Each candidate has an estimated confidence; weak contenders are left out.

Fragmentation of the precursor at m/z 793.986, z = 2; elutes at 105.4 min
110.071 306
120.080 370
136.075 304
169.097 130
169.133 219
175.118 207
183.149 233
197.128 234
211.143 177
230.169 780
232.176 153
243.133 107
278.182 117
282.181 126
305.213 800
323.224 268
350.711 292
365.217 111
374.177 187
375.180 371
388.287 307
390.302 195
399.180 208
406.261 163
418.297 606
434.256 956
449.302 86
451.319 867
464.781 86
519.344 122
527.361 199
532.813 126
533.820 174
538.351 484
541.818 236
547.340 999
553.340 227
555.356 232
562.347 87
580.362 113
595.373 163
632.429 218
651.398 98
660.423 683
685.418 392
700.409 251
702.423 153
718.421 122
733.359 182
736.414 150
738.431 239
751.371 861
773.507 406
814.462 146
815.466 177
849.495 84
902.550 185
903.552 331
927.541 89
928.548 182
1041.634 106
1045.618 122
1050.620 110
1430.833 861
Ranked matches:
* (tmtpro)-ELILEFSK(tmtpro) | almost certain, 99%
Modified residues: a TMTpro tag on the N-terminus and a TMTpro tag on K8; Elemental formula: C62[13C]14H125N11[15N]4O20; Monoisotopic mass: 1585.9576 Da; Backbone bonds with an ion: 7 of 7; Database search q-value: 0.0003; Protein: Epidermal growth factor receptor (Egfr, Q01279); Species: Mus musculus; Precursor neutral mass: 1585.957 Da; Order not fixed by the main ion series: none
Peak labels:
ion	m/z
immonium F	120.08
intact tag	305.21
a1	406.26
b1	434.26
y1	451.32
a2	519.34
y2	538.35
b2	547.34
a3	632.43
b3	660.42
y3	685.42
b4	773.51
y4	814.46
b5	902.55
y5	927.54

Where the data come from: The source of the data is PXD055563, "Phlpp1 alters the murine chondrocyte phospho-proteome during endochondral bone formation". Sample from Mus musculus. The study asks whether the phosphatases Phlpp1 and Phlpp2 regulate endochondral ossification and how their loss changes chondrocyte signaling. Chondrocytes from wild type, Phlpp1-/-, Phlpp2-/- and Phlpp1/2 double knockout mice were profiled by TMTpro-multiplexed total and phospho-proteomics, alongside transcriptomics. Recorded for this sample: material: chondrocytes; extract: total protein (unenriched); fraction: 10. Enzymatic digestion was performed using trypsin. Instrument of acquisition: Orbitrap Fusion Lumos.